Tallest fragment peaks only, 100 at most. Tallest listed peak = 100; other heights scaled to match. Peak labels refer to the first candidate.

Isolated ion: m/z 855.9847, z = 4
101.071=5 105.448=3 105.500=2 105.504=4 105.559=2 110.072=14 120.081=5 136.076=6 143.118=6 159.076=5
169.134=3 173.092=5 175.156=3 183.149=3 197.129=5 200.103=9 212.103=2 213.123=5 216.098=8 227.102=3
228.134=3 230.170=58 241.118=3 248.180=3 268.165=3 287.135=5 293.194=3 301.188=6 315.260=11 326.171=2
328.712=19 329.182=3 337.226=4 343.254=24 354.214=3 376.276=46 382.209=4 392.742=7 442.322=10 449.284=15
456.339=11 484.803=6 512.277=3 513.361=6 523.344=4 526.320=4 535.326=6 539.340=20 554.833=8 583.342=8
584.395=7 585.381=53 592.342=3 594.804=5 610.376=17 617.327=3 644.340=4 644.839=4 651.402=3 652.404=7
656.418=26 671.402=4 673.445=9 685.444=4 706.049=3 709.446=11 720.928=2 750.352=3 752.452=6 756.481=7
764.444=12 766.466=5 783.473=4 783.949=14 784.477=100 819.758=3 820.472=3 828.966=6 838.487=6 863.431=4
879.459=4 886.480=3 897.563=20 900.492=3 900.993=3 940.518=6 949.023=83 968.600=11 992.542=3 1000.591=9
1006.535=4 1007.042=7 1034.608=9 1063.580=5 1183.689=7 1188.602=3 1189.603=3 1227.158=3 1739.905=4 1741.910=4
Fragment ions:
y1 +K(tmt): 376.28
y2 +Y: 539.34
y3 +A: 610.38
y4 +V: 709.45
y5 +E: 838.49
y7 +PV: 1034.61
y9++ +RL: 652.40
y10++ +H: 720.93
y11++ +S: 764.44
y12++ +E: 828.97
y13++ +E(me): 900.49
y14++ +P: 949.02
y15++ +D: 1006.54
y20++: 1227.16
b1 +(tmt)-L: 343.25
b2 +L: 456.34
b3 +E: 585.38
b4 +A: 656.42
b5 +Q: 784.48
b6 +I: 897.56
b7 +A: 968.60
b10 +TGG: 1183.69
y5-H2O: 820.47
y14-NH3++: 940.52
b5-H2O: 766.47
a1: 315.26
a5: 756.48
TG internal: 159.08
PV-CO internal: 169.13
AT internal: 173.09
PV internal: 197.13
AQ internal: 200.10
PE(me)-CO internal: 213.12
TGG internal: 216.10
GGI internal: 228.13
PE(me) internal: 241.12
ATGG internal: 287.14
IDP internal: 326.17
TGGI internal: 329.18
PE(me)ESHR internal: 750.35
Q immonium: 101.07
H immonium: 110.07
Y immonium: 136.08
whole tag: 230.17
y13++ isotope: 900.99
y15++ isotope: 1007.04
Proposed sequence: (tmt)-LLEAQIATGGIIDPE(me)ESHRLPVEVAYK(tmt)
How sure: 0.80
Lower-ranked matches: (tmt)-LLEAQIATGGIIDPEE(me)SHRLPVEVAYK(tmt), probability 0.05
Localization is not certain.
Taxon: Mus musculus

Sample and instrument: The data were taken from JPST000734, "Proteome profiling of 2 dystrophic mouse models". This sample is of Mus musculus origin. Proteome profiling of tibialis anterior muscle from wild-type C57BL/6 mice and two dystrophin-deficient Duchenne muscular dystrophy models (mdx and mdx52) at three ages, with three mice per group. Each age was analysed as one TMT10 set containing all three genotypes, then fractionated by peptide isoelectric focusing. Sample conditions: strain: C57BL/6 background; material: tibialis anterior muscle; health: mixed: healthy and Duchenne muscular dystrophy models; multiplexed genotypes: wild type, mdx, mdx52 (3 mice each); fraction: IEF fraction 68. The protease here was trypsin. MS/MS on Q Exactive, fragmentation by HCD.